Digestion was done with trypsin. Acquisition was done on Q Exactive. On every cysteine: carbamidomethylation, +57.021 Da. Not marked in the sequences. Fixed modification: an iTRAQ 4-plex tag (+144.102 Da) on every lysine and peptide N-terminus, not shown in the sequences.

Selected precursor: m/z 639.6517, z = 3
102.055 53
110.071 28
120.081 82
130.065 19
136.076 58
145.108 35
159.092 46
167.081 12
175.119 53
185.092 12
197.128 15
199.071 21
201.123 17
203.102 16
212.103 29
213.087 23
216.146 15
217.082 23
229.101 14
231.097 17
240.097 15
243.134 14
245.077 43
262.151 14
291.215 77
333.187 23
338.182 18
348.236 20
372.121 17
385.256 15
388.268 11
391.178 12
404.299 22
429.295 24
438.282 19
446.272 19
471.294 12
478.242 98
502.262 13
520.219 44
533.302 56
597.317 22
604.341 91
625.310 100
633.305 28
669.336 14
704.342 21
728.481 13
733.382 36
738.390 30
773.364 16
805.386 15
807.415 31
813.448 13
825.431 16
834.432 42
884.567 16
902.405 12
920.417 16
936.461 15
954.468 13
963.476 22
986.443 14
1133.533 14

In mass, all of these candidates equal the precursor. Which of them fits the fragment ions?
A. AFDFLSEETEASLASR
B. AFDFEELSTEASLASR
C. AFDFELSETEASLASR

Option A.

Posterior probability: 99%
Fragment annotation: y1+ at 175.119, y2+ at 262.151, y3+ at 333.187, y4+ at 446.272, y5+ at 533.302, y6+ at 604.341, y7+ at 733.382, y8+ at 834.432, y9+ at 963.476, b1+ at 216.146, b3+ at 478.242, b4+ at 625.310, b5+ at 738.390, b6+ at 825.431, b7+ at 954.468, b6-H2O+ at 807.415, b7-H2O+ at 936.461, a4+ at 597.317, internal-SE-H2O at 199.071, internal-LS at 201.123, internal-ET-CO at 203.102, internal-ET-H2O at 213.087, internal-SE at 217.082, internal-ET at 231.097, imm. E at 102.055, imm. F at 120.081, cleaved tag at 145.108